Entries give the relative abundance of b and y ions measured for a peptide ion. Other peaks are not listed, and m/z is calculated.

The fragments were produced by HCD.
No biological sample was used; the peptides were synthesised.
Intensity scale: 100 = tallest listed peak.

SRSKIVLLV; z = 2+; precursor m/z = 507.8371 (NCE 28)
118.09	7	y1
231.17	53	y2
244.14	2	b2
286.68	2	b5^2
331.17	1	b3
336.21	13	b6^2
344.25	6	y3
386.27	4	y7^2
392.76	100	b7^2
449.30	99	b8^2
459.27	6	b4
572.35	33	b5
671.42	54	b6
771.53	2	y7
784.50	95	b7
897.59	7	b8

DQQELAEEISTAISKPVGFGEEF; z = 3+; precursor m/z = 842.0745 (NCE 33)
166.09	100	y1
244.09	82	b2
295.13	22	y2
372.15	38	b3
481.19	5	y4
501.19	74	b4
614.28	47	b5
628.26	6	y5
685.32	50	b6
814.36	35	b7
881.40	65	y8
943.40	52	b8
1009.50	24	y9
1056.48	15	b9
1096.53	39	y10
1209.61	23	y11
1280.65	10	y12

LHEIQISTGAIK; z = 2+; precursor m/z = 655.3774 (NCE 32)
147.11	15	y1
251.15	100	b2
260.20	10	y2
331.23	3	y3
380.19	60	b3
388.26	10	y4
411.23	1	b7^2
489.30	9	y5
493.28	9	b4
525.78	1	b10^2
576.34	20	y6
598.84	71	y11^2
621.34	13	b5
689.42	20	y7
734.42	10	b6
817.48	19	y8
821.45	3	b7
922.50	1	b8
930.56	37	y9
979.52	2	b9
1050.56	11	b10
1059.60	77	y10
1163.64	3	b11